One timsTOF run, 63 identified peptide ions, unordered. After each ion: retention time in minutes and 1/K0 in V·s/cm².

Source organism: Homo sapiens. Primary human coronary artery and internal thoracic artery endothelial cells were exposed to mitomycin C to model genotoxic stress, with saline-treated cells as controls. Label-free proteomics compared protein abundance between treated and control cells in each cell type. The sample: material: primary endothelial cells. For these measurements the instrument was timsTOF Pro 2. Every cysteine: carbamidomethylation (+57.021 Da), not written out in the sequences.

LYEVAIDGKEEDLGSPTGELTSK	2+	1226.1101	36.3	1.390
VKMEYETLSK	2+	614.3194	15.4	0.933
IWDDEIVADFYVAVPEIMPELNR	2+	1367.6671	63.4	1.384
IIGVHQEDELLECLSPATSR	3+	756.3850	45.1	0.905
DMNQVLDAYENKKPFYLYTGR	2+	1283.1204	47.8	1.331
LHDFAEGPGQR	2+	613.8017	11.5	0.920
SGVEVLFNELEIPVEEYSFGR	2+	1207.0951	62.3	1.305
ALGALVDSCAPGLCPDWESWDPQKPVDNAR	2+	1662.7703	53.0	1.486
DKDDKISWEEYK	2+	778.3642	18.0	1.032
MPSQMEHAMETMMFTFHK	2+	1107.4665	52.8	1.318
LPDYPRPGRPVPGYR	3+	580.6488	20.6	0.829
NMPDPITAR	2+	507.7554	20.4	0.797
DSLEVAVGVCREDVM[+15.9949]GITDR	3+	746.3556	48.9	0.978
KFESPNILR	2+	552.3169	21.3	0.896
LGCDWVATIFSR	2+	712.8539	57.1	1.001
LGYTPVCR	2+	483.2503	15.4	0.820
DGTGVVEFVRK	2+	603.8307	21.7	0.940
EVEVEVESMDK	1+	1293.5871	20.8	1.552
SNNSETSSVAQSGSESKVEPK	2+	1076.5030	8.9	1.211
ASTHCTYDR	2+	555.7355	5.4	0.871
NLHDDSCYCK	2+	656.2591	7.0	0.930
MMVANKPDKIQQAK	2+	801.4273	9.9	1.083
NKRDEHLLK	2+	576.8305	6.0	0.926
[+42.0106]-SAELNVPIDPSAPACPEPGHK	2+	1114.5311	38.5	1.227
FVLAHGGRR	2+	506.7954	8.4	0.893
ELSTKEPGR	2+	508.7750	7.0	0.861
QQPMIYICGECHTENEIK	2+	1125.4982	27.9	1.278
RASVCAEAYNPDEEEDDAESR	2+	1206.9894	14.1	1.234
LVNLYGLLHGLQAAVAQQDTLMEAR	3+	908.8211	62.9	1.150
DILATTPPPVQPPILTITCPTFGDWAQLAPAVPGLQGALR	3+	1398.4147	63.9	1.244
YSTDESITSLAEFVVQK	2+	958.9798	56.2	1.129
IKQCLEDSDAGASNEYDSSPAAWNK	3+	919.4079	22.3	0.982
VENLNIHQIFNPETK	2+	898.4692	37.5	1.133
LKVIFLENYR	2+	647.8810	39.6	1.004
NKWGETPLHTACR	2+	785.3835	13.1	1.032
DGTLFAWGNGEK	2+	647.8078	38.3	0.940
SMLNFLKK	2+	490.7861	29.8	0.837
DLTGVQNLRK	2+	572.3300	15.3	0.936
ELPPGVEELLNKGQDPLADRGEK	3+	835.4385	46.7	1.007
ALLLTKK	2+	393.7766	12.8	0.756
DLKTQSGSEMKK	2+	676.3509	6.6	1.002
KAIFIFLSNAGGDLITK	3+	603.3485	54.2	0.827
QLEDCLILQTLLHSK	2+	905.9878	56.0	1.219
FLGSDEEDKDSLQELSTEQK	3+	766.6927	28.6	0.906
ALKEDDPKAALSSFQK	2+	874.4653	22.5	1.128
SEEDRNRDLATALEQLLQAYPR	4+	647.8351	60.0	0.877
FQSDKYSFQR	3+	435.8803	13.6	0.719
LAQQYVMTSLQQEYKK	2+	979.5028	29.7	1.221
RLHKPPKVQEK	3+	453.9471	5.6	0.786
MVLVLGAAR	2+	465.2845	33.7	0.834
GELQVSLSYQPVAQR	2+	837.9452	35.0	1.092
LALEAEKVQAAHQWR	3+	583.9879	21.3	0.913
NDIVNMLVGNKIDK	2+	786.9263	42.4	1.097
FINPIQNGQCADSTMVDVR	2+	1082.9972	40.0	1.243
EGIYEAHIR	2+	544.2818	14.6	0.903
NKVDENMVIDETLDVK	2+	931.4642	35.0	1.139
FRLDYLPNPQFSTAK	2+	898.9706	43.5	1.125
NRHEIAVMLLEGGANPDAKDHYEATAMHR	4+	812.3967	28.7	1.053
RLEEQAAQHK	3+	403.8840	5.5	0.731
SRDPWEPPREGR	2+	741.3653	12.3	1.006
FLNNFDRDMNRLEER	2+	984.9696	30.3	1.163
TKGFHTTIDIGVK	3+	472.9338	21.8	0.825
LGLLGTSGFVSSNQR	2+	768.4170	40.8	1.047